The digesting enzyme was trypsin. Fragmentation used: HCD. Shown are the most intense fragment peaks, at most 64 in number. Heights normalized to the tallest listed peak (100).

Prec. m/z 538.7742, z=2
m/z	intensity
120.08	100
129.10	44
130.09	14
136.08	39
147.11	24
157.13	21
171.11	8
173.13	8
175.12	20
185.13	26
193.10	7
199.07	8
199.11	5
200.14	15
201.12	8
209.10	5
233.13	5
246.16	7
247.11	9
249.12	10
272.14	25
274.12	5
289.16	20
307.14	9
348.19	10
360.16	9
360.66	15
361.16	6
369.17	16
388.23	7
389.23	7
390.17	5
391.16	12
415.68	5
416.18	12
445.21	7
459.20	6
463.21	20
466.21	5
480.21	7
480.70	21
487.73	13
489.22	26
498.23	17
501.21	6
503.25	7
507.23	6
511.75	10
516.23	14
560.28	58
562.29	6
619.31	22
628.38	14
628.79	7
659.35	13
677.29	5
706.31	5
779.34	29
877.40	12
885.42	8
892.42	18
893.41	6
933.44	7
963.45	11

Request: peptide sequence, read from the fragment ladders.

Converting the precursor at m/z 538.7742 (2+) to neutral mass gives 1075.534 Da.

From a start of water plus a proton (19.018), the y ions read from the C-terminal end:
y1 147.11: +128.09 = K
y 348.19: +201.08 = maybe N + S; order not shown
y 463.21: +115.02 = a mass that would fit D
y 562.29: +99.08 = V
y 619.31: +57.02 = G
y 779.34: +160.03 = C(+57.02)
y 892.42: +113.08 = L/I
y 963.45: +71.03 = A
How far from the last y ion to MH+? 113.09 = L/I

What the steps support is LALC[Carbamidomethyl]GV[115.02][201.08]K; they leave the rest open. L = Leu or Ile.

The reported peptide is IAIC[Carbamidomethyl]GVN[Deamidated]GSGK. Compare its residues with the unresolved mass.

Gap 115.02 -> N[Deamidated] (115.027)
Gap 201.08 -> GSG (201.075)
The peptide's calculated mass is 1075.533 Da.

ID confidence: 98%
Explained peaks: y1 (147.11), y4 (348.19), y5 (463.21), y6 (562.29), y7 (619.31), y8 (779.34), y8++ (390.17), y9 (892.42), y10 (963.45), b2 (185.13), y1-H2O (129.10), y1-NH3 (130.09), y5-H2O (445.21), a2 (157.13)